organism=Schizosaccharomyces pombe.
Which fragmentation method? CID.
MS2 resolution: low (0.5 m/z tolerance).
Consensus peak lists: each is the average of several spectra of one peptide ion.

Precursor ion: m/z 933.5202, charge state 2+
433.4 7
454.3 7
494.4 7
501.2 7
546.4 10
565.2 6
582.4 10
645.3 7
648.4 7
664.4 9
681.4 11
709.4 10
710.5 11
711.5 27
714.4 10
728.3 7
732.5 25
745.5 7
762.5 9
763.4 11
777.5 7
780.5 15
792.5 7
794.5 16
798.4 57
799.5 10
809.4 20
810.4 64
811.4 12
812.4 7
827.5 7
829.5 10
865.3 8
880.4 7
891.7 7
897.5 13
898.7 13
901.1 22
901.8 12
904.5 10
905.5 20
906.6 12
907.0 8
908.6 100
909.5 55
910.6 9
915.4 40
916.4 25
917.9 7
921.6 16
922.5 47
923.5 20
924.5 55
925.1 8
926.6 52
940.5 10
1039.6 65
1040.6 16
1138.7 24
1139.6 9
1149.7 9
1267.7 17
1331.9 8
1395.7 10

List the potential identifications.
QTLGAQEVIPPSVLTNAK
Conf.: 99%
Other contenders: none

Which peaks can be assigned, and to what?
433.4 = y4, 454.3 = b5-NH3, 546.4 = y5, 582.4 = b6-NH3, 645.3 = y6, 714.4 = y7-H2O, 728.3 = b7, 732.5 = y7, 762.5 = y15++, 809.4 = b8-H2O, 810.4 = b8-NH3, 811.4 = b8-NH3 13C, 827.5 = b8, 829.5 = y8, 922.5 = b9-H2O, 924.5 = p-H2O++, 926.6 = y9, 940.5 = b9, 1039.6 = y10, 1040.6 = y10 13C, 1138.7 = y11, 1139.6 = y11 13C, 1267.7 = y12, 1395.7 = y13

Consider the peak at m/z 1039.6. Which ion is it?
Assignment for m/z 1039.6: y10, i.e. the last 10 residues (IPPSVLTNAK), charge 1+.

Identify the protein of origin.
SH3 domain-containing protein PJ696.02 (SPAPJ696.02, Q9URW6), residues 30 to 47.

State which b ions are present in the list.
b7, b8 and b9.

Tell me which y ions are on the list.
y4, y5, y6, y7, y8, y9, y10, y11, y12, y13 and y15.